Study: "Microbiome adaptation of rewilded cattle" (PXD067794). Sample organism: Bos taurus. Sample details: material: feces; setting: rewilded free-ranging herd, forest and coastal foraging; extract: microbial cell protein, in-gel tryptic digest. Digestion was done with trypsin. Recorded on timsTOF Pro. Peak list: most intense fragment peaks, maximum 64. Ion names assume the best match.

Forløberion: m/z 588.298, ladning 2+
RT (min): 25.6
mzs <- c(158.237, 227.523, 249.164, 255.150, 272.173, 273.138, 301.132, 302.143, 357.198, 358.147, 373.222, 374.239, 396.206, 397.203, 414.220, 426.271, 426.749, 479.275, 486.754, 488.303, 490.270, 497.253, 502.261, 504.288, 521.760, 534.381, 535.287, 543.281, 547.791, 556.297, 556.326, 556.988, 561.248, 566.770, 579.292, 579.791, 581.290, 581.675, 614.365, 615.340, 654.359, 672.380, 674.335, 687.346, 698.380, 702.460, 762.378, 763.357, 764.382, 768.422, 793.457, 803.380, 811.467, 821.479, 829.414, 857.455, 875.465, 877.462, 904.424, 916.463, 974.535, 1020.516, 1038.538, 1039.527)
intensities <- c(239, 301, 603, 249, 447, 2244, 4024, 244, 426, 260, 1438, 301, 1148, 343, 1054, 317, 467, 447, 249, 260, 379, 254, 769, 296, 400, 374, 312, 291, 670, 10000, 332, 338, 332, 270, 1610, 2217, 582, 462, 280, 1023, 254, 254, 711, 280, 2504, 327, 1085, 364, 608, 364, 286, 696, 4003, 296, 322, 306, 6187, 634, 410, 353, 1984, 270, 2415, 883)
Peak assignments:
- y2, 272.173
- y3, 373.222
- y4, 502.261
- y5, 615.340
- y6, 762.378
- y7, 875.465
- y8, 1038.538
- b2, 301.132
- b3, 414.220
- b4, 561.248
- b5, 674.335
- b6, 803.380
- b7, 904.424
- y2-NH3, 255.150
- y7-CH4SO, 811.467
- y7-H2O, 857.455
- y8-CH4SO, 974.535
- y8-H2O, 1020.516
- b3-H2O, 396.206
- b4-CH4SO, 497.253
- a2, 273.138
- precursor-CH4SO++, 556.297
- precursor-H2O++, 579.292
- precursor-NH3++, 579.791
Call: HYLM[Oxidation]LQ[Deamidated]TPR (confident)
Elemental formula: C52H82N14O15S
Monoisotopic mass: 1174.5805 Da
Intensity explained: 72%
Source protein: MGC140461 protein (MGC140461, A4IF76)
Residues: 104-112
Protein's organism: Bos taurus
Observed mass: 1174.581 Da
Residues whose order the peaks leave open: P8-R9